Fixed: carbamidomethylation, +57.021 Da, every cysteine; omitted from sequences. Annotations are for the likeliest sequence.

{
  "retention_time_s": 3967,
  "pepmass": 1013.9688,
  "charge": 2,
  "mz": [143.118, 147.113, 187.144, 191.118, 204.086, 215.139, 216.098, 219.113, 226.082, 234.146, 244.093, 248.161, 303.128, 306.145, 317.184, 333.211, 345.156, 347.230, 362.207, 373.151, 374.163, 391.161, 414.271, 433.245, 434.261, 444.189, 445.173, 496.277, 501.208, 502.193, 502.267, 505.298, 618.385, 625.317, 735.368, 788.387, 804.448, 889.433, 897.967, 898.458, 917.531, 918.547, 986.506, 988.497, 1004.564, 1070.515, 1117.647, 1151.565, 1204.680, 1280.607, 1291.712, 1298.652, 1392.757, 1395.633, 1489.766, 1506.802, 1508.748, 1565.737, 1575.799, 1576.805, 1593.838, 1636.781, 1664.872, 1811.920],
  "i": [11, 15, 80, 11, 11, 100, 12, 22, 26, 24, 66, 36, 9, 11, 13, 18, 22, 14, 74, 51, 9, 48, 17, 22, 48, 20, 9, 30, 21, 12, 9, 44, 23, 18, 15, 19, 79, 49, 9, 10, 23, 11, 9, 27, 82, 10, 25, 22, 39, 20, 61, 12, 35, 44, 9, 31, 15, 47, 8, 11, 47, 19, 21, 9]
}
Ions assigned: y1 +K (147.113), y2 +S (234.146), y3 +V (333.211), y4 +Y (496.277), y5 +E (625.317), y6 +Y (788.387), y7 +T (889.433), y8 +V (988.497), y9 +Y (1151.565), y10 +E (1280.607), y11 +D (1395.633), y13 +GL (1565.737), y14 +A (1636.781), b2 +EN (244.093), b3 +F (391.161), b2-H2O (226.082), b3-H2O (373.151), b4-H2O (444.189), b4-NH3 (445.173), b5-H2O (501.208), b5-NH3 (502.193), a2 (216.098)
What it could be:
1. ENFAGLDEYVTYEYVSK, probability 0.99
Molecular formula: C93H131N19O32 | Calculated monoisotopic mass: 2025.9208 Da | Precursor error: +1.1 ppm | Bonds covered: 14 of 16 | Organism: Psylliodes chrysocephalus | Neutral mass: 2025.923 Da | Order taken from the database: E1-N2, G5-L6

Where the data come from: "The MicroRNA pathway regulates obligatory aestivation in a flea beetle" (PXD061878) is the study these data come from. Organism of origin: Psylliodes chrysocephalus. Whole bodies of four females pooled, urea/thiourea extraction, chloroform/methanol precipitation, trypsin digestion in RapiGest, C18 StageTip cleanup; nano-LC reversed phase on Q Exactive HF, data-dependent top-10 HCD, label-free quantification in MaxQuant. Recorded for this sample: material: whole body, adult females (pool of 4). Digestion: trypsin. Fragmentation was done with HCD.